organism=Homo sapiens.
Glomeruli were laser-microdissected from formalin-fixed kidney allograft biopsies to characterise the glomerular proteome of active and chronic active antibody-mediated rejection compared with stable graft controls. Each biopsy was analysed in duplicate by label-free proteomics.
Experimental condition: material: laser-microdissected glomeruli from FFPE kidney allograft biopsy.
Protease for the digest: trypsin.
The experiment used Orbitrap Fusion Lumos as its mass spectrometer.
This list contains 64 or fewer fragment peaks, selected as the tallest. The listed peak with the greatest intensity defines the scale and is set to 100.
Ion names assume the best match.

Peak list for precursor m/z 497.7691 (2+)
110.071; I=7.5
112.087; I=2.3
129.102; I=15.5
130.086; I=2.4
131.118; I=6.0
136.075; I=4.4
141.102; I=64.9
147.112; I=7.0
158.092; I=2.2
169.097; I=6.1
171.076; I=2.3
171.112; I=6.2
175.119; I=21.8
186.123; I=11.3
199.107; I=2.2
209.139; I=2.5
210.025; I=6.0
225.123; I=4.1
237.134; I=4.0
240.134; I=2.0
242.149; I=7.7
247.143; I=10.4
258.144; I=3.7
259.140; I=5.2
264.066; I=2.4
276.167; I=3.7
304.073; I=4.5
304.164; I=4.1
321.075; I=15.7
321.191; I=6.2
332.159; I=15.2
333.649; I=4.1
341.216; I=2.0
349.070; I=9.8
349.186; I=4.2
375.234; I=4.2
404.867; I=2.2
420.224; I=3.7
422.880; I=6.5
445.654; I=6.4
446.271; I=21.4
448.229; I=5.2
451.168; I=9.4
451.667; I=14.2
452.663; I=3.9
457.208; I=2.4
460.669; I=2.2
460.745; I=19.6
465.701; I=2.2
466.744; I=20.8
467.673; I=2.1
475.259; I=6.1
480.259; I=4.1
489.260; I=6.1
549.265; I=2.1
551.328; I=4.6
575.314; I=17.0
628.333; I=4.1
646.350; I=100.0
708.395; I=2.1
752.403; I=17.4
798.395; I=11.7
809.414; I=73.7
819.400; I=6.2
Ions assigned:
- 175.119: y1
- 276.167: y2
- 375.234: y3
- 446.271: y4
- 575.314: y5
- 646.350: y6
- 809.414: y7
- 349.186: b2
- 420.224: b3
- 549.265: b4
- 158.092: y1-NH3
- 259.140: y2-NH3
- 332.159: b2-NH3
- 321.191: a2
- 489.260: precursor-NH3++
- 171.112: AV internal
- 112.087: imm(R-NH3)
- 136.075: imm(Y)
Putative peptide: K[Carbamidomethyl]YAEAVTR
Probability correct: 70%
Alternatives: [Carbamidomethyl]-KYAEAVTR (20%)
Same sequence; the site is what is uncertain.